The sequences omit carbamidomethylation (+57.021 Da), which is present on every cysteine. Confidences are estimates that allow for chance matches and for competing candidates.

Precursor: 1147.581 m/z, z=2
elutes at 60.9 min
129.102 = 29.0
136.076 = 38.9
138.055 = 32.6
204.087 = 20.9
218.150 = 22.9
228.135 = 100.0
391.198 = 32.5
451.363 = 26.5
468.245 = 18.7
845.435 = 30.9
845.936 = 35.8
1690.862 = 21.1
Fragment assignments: 218.150 [y2 +AK], 468.245 [y4 +SY], 845.435 [y15^2], 228.135 [b2 +IN], 391.198 [b3 +Y], 129.102 [y1-18], 136.076 [imm. Y], 845.936 [y15^2 M+1]
Top hit: INYVDPGLAQHYQDVLSYAK (0.90)
Chemical formula: C105H156N26O32 | Explained intensity: 75% | Bonds covered: 5 of 19 | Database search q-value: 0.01 | From protein: IQ motif containing GTPase activating protein 2 (IQGAP2, F6V6L8) | Position in protein: 481-500 | Observed mass: 2293.147 Da

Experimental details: The biological material was derived from Equus caballus. Recorded for this sample: material: synovial fluid; extract: ProteoMiner depleted. The proteins were cleaved with trypsin. Acquired on Q Exactive.